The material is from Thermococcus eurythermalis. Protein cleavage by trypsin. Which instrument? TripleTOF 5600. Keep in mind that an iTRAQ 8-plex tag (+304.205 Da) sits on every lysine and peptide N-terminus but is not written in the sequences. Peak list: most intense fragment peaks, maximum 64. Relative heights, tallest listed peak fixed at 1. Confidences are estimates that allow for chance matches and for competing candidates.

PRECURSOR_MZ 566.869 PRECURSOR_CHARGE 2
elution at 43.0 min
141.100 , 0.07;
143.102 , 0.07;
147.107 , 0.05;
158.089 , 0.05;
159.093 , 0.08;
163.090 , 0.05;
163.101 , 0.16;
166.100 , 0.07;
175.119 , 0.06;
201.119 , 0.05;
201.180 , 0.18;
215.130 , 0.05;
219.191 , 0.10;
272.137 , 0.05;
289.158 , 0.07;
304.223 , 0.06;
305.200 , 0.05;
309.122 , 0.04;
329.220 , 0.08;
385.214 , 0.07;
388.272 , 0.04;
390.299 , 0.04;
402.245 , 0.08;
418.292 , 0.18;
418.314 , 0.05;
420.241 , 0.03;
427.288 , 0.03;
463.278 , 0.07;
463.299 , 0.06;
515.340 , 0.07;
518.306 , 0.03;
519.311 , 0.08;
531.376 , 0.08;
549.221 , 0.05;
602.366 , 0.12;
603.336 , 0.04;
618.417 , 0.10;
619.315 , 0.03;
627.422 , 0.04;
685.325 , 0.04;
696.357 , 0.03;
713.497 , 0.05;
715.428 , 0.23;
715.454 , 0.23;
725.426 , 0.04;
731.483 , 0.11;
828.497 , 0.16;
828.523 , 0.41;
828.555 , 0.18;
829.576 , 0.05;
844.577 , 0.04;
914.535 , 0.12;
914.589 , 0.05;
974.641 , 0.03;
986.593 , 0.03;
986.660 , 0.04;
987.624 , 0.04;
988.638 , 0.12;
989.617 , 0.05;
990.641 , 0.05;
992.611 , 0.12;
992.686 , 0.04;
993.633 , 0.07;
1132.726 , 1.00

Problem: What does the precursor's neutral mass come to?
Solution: Evaluating 2 × (m/z − 1.00728) gives 1131.723 Da.

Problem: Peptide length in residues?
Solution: 8 residues in total.

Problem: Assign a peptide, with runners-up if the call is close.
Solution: LLSLLGGR (near certain)

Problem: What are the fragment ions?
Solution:
y_1	175.119
y_3-NH3	272.137
y_3	289.158
y_4-NH3	385.214
a_1	390.299
y_4	402.245
b_1	418.292
internal-LSLL	427.288
y_5	515.340
b_2	531.376
y_6	602.366
b_3	618.417
b_4-H2O	713.497
y_7	715.454
b_4	731.483
b_5	844.577
precursor	1132.726

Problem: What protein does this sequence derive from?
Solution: DUF835 domain-containing protein (TEU_10430, A0A097QW48), residues 126 to 133.

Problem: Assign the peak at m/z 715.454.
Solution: m/z 715.454 is identified as y_7, representing the last 7 residues (LSLLGGR), charge 1+.

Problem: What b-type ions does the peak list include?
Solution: b1, b2, b3, b4 and b5.

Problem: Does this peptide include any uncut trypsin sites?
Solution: It has none.